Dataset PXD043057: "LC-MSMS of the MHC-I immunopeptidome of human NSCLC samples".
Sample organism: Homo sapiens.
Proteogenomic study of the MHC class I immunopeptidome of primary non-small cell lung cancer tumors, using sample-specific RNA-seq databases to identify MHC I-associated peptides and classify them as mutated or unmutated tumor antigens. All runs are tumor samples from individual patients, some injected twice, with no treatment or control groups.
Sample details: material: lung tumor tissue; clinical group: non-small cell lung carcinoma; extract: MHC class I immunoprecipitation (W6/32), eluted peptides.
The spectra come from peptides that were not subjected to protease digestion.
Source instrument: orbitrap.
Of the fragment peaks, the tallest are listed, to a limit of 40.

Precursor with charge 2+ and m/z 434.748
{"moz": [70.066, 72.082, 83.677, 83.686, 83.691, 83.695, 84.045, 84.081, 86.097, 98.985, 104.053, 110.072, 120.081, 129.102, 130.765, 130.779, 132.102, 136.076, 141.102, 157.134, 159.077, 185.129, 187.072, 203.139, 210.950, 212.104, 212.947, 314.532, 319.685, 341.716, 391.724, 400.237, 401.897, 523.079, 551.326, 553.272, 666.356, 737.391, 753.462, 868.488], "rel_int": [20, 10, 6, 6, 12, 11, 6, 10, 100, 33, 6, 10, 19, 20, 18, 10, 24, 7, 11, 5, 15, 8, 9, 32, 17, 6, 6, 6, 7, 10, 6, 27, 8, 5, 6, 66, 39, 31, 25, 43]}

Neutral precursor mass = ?
867.481 Da, obtained as 2 × (m/z − 1.00728).

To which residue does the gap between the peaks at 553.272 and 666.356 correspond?
The distance between the peaks is 113.084, which fits the residue mass of leucine or isoleucine (L/I), 113.084.

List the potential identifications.
DAKTHIAL
Confidence in the match: near certain
Competing matches: none found

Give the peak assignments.
84.081 immonium K-NH3
86.097 immonium L/I
110.072 immonium H
132.102 y1
159.077 a2
185.129 y2-H2O
187.072 b2
203.139 y2
341.716 y6^2
553.272 b5
666.356 b6
737.391 b7
753.462 y7
868.488 precursor

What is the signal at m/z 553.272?
The peak at m/z 553.272 is b5: the first 5 residues (DAKTH), charge 1+.

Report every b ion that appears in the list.
b2, b5, b6 and b7.